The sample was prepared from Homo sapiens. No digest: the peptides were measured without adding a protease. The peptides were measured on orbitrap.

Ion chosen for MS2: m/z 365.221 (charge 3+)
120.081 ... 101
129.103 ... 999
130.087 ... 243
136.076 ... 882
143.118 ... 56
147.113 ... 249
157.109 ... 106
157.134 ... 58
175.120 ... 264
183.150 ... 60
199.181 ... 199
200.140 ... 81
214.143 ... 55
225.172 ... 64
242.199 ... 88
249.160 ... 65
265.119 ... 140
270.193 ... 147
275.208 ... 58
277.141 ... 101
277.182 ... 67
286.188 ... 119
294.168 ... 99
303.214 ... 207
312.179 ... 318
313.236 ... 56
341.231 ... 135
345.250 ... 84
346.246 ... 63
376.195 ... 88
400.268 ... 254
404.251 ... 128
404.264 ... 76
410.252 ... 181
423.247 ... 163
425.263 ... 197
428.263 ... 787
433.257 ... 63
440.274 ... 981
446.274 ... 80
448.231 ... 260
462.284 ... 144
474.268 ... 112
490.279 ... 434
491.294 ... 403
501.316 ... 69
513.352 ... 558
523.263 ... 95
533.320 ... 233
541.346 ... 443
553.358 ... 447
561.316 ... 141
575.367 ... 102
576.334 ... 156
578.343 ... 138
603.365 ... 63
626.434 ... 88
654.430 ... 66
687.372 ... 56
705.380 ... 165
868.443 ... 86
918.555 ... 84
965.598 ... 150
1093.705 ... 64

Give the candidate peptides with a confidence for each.
1. RIYGLSTKR: high

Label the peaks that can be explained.
imm Y = 136.08, y1-H2O = 157.11, y1 = 175.12, a2 = 242.20, b2 = 270.19, y2-NH3 = 286.19, y2 = 303.21, y3 = 404.26, b3 = 433.26, a4 = 462.28, y4-NH3 = 474.27, b4 = 490.28, y4 = 491.29, a5 = 575.37, b5 = 603.37
Further peaks fit a co-eluting peptide: RIASLLHRK/3 at m/z 365.24, with y1 = 147.11, b3 = 341.23, b4 = 428.26, y3 = 440.27, b5 = 541.35, y4 = 553.36, b6 = 654.43